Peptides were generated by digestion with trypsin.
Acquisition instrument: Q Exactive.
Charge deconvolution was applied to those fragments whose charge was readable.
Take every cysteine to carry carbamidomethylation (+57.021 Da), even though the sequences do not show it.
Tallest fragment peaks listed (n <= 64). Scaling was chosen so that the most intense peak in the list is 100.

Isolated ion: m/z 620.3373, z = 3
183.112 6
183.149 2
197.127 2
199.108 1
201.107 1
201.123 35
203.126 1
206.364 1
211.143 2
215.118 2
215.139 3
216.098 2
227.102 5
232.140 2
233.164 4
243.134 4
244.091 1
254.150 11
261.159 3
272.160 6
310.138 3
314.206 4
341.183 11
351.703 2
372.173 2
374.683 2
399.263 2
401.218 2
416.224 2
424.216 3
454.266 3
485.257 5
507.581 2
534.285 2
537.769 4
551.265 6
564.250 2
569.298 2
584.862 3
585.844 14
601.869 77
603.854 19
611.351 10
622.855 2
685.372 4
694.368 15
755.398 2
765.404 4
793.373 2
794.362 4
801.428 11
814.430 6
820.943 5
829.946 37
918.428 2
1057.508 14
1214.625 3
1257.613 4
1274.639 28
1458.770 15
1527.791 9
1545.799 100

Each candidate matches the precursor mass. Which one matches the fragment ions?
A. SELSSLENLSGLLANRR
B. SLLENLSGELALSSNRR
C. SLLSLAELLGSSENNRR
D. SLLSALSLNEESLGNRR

D

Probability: 99%
Fragment annotation:
351.703: y6^2+
416.224: y7^2+
537.769: y9^2+
1274.639: y11
694.368: y12^2+
1458.770: y13
1545.799: y14
829.946: y15^2+
201.123: b2
314.206: b3
485.257: y4-NH3
243.134: y4-NH3^2+
685.372: y6-NH3
1057.508: y9-NH3
1257.613: y11-NH3
1527.791: y14-H2O
820.943: y15-H2O^2+
183.112: b2-H2O
454.266: b5-H2O
216.098: int. NE-CO
244.091: int. NE
254.150: int. LSA-H2O
272.160: int. LSA